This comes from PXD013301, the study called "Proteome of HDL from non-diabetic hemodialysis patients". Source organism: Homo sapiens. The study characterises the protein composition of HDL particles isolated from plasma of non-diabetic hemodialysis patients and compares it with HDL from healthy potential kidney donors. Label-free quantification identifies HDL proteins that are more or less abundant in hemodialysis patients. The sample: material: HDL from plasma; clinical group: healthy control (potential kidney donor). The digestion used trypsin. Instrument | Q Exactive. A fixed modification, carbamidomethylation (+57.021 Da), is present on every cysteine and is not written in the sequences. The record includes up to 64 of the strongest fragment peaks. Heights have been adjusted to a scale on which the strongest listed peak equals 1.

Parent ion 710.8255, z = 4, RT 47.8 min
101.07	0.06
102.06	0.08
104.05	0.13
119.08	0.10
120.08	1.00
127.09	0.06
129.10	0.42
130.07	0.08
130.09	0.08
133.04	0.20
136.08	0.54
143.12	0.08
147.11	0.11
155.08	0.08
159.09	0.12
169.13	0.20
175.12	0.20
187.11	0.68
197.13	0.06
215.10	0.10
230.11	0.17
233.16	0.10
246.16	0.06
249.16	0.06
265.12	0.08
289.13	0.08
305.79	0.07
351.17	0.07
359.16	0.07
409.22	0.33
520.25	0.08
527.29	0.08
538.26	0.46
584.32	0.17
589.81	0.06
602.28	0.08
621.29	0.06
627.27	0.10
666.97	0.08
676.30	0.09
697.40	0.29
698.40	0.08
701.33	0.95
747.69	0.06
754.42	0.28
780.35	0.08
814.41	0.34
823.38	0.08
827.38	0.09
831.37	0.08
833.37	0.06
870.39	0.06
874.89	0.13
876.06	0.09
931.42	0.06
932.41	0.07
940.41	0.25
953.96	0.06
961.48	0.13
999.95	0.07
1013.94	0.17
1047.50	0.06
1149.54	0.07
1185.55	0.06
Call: DVCKNYAEAKDVFLGMFLYEYAR with a potassium ion in place of a proton (+37.956 Da); the site is not settled (strong)
Precursor neutral mass: 2839.273 Da
Fragment matches:
Imm-E 102.06
Imm-M 104.05
Imm-F 120.08
Imm-C(cam) 133.04
Imm-Y 136.08
y1 175.12
a2 187.11
b2 215.10
y2 246.16
internal CK 289.13
y5++ 351.17
y3 409.22
y4-H2O 520.25
y4 538.26
b17+++ 676.30
y5 701.33
y6 814.41
y13++ 831.37
b7-H2O 833.37
b15++ 874.89
y21+++ 876.06
b16++ 940.41
y7 961.48
b17++ 1013.94
y9 1149.54